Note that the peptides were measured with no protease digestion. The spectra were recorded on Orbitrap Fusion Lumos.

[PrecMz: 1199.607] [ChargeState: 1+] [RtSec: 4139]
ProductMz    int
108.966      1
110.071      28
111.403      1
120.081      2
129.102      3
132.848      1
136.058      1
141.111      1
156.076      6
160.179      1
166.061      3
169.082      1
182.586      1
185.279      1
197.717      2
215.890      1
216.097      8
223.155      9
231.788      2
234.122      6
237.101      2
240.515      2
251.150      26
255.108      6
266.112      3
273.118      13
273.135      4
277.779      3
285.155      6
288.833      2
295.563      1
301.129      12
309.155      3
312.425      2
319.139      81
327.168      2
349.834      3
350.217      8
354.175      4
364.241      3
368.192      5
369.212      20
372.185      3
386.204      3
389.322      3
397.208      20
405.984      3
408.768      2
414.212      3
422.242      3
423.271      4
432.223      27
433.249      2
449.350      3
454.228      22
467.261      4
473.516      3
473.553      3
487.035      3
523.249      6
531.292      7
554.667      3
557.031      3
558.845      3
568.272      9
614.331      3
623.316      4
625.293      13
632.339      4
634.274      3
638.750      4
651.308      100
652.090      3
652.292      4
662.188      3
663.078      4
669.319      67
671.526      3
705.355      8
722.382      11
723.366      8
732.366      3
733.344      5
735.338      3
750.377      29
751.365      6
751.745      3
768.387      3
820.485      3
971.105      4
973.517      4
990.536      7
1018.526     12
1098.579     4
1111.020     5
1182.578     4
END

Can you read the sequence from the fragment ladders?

Given a precursor m/z of 1199.607 and a charge of 1+, the neutral mass equals 1198.600 Da.

The y series is read from the C-terminus and starts from water plus a proton (19.018):
y2 319.139: +300.121 = possibly H + Y, or N + W
y3 432.223: +113.084 = L/I
y4 531.292: +99.069 = V
y5 632.339: +101.047 = T
Difference between MH+ and the last y ion: 567.27 = a gap (residues unknown)

b ladder, read from the N-terminal end, beginning with a proton (1.007):
b? 397.208: +396.201 = a gap (residues unknown)
b? 454.228: +57.020 = G
b? 568.272: +114.044 = N
b? 669.319: +101.047 = T
b? 768.387: +99.068 = V
b? 1018.526: +250.139 = possibly H + L/I
How far from the last b ion to MH+ minus water? 163.07 = Y

From b 1018.526, y 319.139 and the neutral mass: 137.05 = H

Together the steps give [396.201 Da]GNTVLHY, with each open stretch written as its mass. L is written for L/I.

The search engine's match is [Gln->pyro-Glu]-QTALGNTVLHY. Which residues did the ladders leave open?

396.201: [Gln->pyro-Glu]-QTAL, 396.201 by calculation
Calculated mass 1198.598 Da; observed 1198.600 Da.

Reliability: 0.99
Fragment annotation:
mz,ion
110.07,imm H
216.10,int. NT
223.16,int. LH-CO
251.15,int. LH
255.11,int. GNT-H2O
273.12,int. GNT
285.16,int. LGN
301.13,y2-H2O+
319.14,y2+
350.22,int. VLH
369.21,a4+
372.19,int. GNTV
386.20,int. LGNT
397.21,b4+
414.21,y3-H2O+
432.22,y3+
454.23,b5+
531.29,y4+
568.27,b6+
614.33,y5-H2O+
632.34,y5+
651.31,b7-H2O+
652.29,b7-NH3+
669.32,b7+
750.38,b8-H2O+
751.37,b8-NH3+
768.39,b8+
990.54,a10+
1018.53,b10+
1182.58,prec-NH3+